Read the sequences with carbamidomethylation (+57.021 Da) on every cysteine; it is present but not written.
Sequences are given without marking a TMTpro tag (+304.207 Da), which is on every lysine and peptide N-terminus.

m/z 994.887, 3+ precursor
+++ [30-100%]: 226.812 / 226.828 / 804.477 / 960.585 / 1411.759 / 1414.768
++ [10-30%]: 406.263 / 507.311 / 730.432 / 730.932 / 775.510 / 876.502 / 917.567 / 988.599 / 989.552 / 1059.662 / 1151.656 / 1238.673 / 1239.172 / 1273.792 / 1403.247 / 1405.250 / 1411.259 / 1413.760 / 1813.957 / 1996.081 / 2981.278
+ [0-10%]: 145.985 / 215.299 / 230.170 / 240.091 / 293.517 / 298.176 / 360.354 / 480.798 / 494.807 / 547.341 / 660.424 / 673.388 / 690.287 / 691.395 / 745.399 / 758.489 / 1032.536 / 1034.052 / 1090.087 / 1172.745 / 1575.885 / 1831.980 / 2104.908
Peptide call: TTPSIIAYT(fo)QDGETLVGQPAKR, probability 85% or anything else, probability 15%
Share of listed intensity explained: 45%
Backbone bonds with an ion: 13 of 21
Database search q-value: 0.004
Neutral mass: 2981.639 Da
Order not fixed by the main ion series: P3-S4, T9-D11, G12-E13, G17-Q18, P19-R22
Explained peaks:
ion	m/z
b5	804.477
y6	960.585
b2	507.311
y11++ M+1	730.932
b7	988.599
y11++	730.432
b6	917.567
y4	775.510
y20++ M+1	1239.172
b1	406.263
y9	1273.792
b8	1151.656
y7	1059.662
y14-H2O	1813.957
y20++	1238.673
b4-H2O	673.388
b4	691.395
y14	1831.980
y8	1172.745
y4-NH3	758.489
y17++	1090.087
y6++	480.798
PSI internal	298.176

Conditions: Digested with trypsin. The data come from Orbitrap Fusion Lumos.